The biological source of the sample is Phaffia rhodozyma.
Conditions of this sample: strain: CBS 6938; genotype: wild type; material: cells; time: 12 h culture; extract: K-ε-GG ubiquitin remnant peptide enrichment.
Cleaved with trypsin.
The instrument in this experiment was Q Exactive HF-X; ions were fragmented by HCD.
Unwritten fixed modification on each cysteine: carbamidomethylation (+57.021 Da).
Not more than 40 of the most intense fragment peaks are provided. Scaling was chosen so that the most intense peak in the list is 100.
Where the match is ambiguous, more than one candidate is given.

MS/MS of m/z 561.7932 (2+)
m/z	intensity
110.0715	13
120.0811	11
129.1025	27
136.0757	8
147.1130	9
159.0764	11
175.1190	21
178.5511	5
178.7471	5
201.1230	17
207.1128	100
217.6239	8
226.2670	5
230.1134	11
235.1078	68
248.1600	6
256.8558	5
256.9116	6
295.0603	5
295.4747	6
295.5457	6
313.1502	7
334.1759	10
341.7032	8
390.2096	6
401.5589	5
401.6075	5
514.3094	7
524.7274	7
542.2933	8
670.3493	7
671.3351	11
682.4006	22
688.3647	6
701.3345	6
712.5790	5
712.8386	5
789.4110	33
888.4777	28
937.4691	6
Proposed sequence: SFVTQPTNTK - confident, 99%
Mods: none
Chemical formula: C49H79N13O17
Monoisotopic mass: 1121.5717 Da
Precursor mass error: +0.1 ppm
Share of listed intensity explained: 66%
Cleavages seen: 5 of 9
Species: Phaffia rhodozyma
Observed mass: 1121.572 Da
Residues whose order the peaks leave open: S1-F2, Q5-N8
Interpreted peaks: y1+ = 147.11, y2+ = 248.16, y6+ = 688.36, y7+ = 789.41, y8+ = 888.48, b2+ = 235.11, b3+ = 334.18, y1-H2O+ = 129.10, y5-H2O+ = 542.29, y6-H2O+ = 670.35, y6-NH3+ = 671.34, a2+ = 207.11, int. VT = 201.12, int. TQ = 230.11, int. PTN = 313.15, Imm-F = 120.08